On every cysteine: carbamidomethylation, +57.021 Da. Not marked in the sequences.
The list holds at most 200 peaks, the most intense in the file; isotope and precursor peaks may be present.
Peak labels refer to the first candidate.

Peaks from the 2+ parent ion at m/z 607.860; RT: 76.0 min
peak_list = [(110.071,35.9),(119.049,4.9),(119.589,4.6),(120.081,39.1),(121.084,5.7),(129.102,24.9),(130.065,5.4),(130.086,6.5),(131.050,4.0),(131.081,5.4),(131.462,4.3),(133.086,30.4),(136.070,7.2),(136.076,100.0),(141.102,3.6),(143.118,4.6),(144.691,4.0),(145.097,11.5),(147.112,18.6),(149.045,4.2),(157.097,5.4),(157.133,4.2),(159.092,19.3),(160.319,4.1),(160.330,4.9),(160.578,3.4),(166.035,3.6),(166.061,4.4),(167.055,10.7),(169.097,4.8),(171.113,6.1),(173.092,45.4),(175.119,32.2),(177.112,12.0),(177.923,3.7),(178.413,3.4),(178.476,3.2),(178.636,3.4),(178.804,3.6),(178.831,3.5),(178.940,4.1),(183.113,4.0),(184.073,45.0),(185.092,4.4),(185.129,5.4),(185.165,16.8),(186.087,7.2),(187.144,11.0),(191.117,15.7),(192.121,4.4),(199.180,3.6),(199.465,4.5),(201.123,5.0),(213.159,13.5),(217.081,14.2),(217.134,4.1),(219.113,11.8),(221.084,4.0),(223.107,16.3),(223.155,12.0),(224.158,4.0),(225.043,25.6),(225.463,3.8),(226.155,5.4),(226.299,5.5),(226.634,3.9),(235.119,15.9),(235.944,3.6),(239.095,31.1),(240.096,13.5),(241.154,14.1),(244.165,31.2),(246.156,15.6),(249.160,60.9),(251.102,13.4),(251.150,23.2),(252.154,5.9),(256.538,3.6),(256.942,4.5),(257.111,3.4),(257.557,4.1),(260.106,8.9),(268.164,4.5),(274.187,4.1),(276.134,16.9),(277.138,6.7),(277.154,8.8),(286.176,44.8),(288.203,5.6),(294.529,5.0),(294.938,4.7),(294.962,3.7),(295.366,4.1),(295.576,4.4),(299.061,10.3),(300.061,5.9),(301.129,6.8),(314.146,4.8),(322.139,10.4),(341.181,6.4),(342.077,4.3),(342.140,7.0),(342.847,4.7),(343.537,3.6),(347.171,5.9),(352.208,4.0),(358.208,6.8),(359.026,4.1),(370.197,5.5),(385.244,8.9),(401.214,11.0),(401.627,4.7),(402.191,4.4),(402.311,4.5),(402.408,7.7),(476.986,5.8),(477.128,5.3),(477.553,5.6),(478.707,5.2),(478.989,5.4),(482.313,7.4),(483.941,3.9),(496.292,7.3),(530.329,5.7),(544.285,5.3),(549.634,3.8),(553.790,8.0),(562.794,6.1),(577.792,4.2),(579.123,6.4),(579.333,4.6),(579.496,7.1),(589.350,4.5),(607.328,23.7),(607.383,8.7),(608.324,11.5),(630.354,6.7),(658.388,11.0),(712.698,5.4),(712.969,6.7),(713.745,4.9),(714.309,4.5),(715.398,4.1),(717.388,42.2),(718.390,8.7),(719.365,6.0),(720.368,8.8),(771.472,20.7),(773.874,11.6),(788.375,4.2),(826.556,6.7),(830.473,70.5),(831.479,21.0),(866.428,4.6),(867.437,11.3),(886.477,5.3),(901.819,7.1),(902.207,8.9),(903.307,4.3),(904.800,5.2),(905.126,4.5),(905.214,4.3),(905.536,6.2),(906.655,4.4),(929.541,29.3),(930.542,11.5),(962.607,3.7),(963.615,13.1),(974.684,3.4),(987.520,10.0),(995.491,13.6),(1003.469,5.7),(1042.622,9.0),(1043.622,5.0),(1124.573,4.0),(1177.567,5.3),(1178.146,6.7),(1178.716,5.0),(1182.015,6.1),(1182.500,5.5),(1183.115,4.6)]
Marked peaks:
m/z 145.097: a2
m/z 173.092: b2
m/z 175.119: y1
m/z 268.164: b3-H2O
m/z 274.187: y2
m/z 286.176: b3
m/z 385.244: b4
m/z 630.354: y5
m/z 717.388: y6
m/z 718.390: y6 iso1
m/z 830.473: y7
m/z 831.479: y7 iso1
m/z 929.541: y8
m/z 930.542: y8 iso1
m/z 1042.622: y9
m/z 1043.622: y9 iso1
First choice: TALVLSNELVR - firm
PTMs: none
Calculated mass: 1213.7030 Da
Cleavages seen: 7 of 10
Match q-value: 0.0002
Protein: F-box domain-containing protein (A0A0F7SXC3)
Location: 81-91
Species: Phaffia rhodozyma
Neutral mass: 1213.705 Da
Stretches of unproven order: T1-A2, N7-L9

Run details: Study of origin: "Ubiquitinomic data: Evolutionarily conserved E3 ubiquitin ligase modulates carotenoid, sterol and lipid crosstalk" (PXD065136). This one is from Phaffia rhodozyma. Conditions of this sample: strain: CBS 6938; genotype: wild type; material: cells; time: 12 h culture; extract: K-ε-GG ubiquitin remnant peptide enrichment. Protein digestion was performed with trypsin. Fragmentation was carried out by HCD, with Q Exactive HF-X as the instrument.